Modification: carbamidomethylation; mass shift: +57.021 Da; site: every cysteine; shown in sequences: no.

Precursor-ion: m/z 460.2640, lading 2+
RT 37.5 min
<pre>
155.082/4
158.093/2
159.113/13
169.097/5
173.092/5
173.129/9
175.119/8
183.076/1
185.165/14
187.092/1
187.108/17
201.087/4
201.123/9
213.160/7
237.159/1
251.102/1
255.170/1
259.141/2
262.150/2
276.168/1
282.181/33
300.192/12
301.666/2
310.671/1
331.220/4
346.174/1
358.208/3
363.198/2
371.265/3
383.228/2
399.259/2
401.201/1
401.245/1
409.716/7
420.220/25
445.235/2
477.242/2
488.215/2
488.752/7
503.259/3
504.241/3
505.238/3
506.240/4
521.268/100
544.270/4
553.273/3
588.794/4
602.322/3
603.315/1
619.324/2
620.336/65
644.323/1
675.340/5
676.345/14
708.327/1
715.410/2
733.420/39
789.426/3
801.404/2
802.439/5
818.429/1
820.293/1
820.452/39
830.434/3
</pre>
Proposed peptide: VSLVTGSTR 99%
Modified residues: none
Intensity explained: 81%
Species: Aquifex aeolicus
Stretches of unproven order: none
Peaks accounted for: 175.12 is y1 | 276.17 is y2 | 363.20 is y3 | 420.22 is y4 | 521.27 is y5 | 620.34 is y6 | 310.67 is y6 2+ | 733.42 is y7 | 820.45 is y8 | 187.11 is b2 | 300.19 is b3 | 399.26 is b4 | 158.09 is y1-NH3 | 259.14 is y2-NH3 | 346.17 is y3-NH3 | 503.26 is y5-H2O | 504.24 is y5-NH3 | 602.32 is y6-H2O | 603.32 is y6-NH3 | 301.67 is y6-H2O 2+ | 715.41 is y7-H2O | 358.21 is y7-H2O 2+ | 802.44 is y8-H2O | 169.10 is b2-H2O | 282.18 is b3-H2O | 159.11 is a2 | 371.27 is a4 | 173.13 is int SL-CO | 185.17 is int LV-CO | 201.12 is int SL | 213.16 is int LV

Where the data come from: Sampled organism(s): Aquifex aeolicus. Recorded for this sample: strain: VF5; material: cells; medium: SME mineral medium with H2/CO2 and thiosulfate; time: late exponential phase; extract: soluble fraction. The proteins underwent trypsin digestion. Precursors were fragmented using HCD; instrument: Q Exactive.